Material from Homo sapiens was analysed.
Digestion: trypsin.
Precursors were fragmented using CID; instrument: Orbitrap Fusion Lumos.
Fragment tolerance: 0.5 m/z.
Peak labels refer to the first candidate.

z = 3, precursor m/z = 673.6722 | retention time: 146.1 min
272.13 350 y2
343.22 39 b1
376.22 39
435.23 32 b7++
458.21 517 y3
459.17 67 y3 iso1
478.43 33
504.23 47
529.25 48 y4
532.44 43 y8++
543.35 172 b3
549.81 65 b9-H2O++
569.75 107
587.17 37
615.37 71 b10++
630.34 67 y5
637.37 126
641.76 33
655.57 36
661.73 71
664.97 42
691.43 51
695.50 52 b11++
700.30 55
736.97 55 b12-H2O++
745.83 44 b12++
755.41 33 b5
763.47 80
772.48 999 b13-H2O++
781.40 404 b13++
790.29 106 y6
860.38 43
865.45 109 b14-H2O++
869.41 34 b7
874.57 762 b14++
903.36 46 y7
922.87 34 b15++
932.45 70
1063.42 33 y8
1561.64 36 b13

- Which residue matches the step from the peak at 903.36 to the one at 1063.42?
  The gap is 160.06, which matches cysteine (C) with carbamidomethylation, residue mass 160.03.

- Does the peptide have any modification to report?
  Yes, this peptide carries a TMT 6/10/11-plex tag on the N-terminus, carbamidomethylation on C9 and carbamidomethylation on C11.

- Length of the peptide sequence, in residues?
  Number of residues: 16.

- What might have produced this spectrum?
  (tmt)-ISLPDGGSC(cam)LC(cam)TAWPR [0.99]

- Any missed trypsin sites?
  No missed cleavages.